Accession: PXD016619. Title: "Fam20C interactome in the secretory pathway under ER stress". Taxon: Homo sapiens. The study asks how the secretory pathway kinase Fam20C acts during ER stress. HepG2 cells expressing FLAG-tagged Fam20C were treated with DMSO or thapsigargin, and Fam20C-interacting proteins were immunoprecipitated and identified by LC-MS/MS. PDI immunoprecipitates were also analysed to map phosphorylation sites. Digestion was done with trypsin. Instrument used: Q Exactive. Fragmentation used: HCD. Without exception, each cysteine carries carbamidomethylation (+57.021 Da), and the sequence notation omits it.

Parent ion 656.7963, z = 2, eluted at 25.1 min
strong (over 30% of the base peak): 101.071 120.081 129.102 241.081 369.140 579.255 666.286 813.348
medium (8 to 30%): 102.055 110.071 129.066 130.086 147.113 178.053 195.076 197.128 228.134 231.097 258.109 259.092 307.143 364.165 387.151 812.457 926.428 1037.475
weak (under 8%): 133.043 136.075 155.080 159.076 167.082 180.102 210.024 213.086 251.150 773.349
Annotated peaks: 147.11 is y1 +K | 307.14 is y2 +C | 364.17 is y3 +G | 579.26 is y5 +SQ | 666.29 is y6 +S | 813.35 is y7 +F | 259.09 is b2 +EE | 387.15 is b3 +Q | 129.10 is y1-H2O | 130.09 is y1-NH3 | 1037.48 is y9-NH3 | 241.08 is b2-H2O | 369.14 is b3-H2O | 102.06 is a1 | 231.10 is a2 | 258.11 is EQ internal | 101.07 is imm Q | 120.08 is imm F | 133.04 is imm C(cam)
Best candidate: EEQLFSSQGCK - 0.99
Modifications: only the fixed ones; Chemical formula: C54H85N15O21S; Mass error: +1.2 ppm; Share of listed intensity explained: 78%; Bonds covered: 8 of 10; Protein: Torsin-3A (TOR3A, Q9H497); Organism: Homo sapiens